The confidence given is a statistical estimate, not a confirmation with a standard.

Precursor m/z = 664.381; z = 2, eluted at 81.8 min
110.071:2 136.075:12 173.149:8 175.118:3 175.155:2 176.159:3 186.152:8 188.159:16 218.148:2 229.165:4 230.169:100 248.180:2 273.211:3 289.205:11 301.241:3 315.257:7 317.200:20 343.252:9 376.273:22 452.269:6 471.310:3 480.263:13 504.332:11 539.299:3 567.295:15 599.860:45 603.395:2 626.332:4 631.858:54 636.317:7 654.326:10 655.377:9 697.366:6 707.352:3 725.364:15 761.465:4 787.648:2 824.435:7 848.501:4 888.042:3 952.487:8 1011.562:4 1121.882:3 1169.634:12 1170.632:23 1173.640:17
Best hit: (+229.16)-SYSSAVQK(+229.16)
Est. probability: 0.99
Monoisotopic mass: 1326.7549 Da
Explained intensity: 56%
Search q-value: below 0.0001
Precursor neutral mass: 1326.747 Da
Order taken from the database: none
Annotated peaks:
376.273 → y1
504.332 → y2
603.395 → y3
761.465 → y5
848.501 → y6
1011.562 → y7
317.200 → b1
480.263 → b2
567.295 → b3
654.326 → b4
725.364 → b5
824.435 → b6
952.487 → b7
636.317 → b4-H2O
707.352 → b5-H2O
289.205 → a1
452.269 → a2
539.299 → a3
626.332 → a4
697.366 → a5
655.377 → p-H2O^2
136.075 → immonium Y
230.169 → cleaved tag

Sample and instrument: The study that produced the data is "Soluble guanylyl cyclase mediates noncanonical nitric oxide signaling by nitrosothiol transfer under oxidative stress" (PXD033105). Organisms in this study: Mus musculus and Rattus norvegicus. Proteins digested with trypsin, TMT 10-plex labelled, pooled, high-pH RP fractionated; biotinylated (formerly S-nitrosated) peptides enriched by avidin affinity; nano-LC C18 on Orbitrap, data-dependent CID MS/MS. Digested with trypsin. Data acquired on Q Exactive HF.